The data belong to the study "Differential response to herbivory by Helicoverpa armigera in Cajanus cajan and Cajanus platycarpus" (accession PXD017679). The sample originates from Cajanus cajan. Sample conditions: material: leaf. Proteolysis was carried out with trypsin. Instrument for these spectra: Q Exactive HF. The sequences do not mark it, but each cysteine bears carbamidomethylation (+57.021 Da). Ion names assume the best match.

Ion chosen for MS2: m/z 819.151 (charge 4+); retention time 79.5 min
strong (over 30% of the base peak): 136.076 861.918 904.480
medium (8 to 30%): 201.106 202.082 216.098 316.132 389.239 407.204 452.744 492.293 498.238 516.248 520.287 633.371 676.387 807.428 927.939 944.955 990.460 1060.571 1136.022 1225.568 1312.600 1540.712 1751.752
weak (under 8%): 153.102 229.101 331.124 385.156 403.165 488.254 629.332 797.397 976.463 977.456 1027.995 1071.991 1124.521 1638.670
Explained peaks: y3+ +IEK at 389.239; y6+ +SSI at 676.387; y7+ +M at 807.428; y8+ +P at 904.480; y8++ at 452.744; y10+ +GV at 1060.571; b4+ at 407.204; b5+ +I at 520.287; b6+ +I at 633.371; b15++ at 797.397; b16++ +E at 861.918; b18++ +PC at 990.460; b19++ +Y at 1071.991; b21++ +AG at 1136.022; y24-NH3++ at 1312.600; b23-NH3++ at 1225.568; a5+ at 492.293; int. PM-CO at 201.106; int. PM at 229.101; int. PMS at 316.132; int. PMSS at 403.165; int. PMSSI at 516.248; int. PMSSII at 629.332; imm Y at 136.076
Peptide call: APTHIISTISDDRGEEPCYAGVPMSSIIEK
Probability: 0.90
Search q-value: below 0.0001
Protein match: ATP citrate synthase (KK1_038198, A0A151RDD5)
Position in protein: 349-378
Taxon: Cajanus cajan
Observed mass: 3272.575 Da
Residues whose order the peaks leave open: A1-H4, S7-E15, P17-C18, S25-I27, I28-K30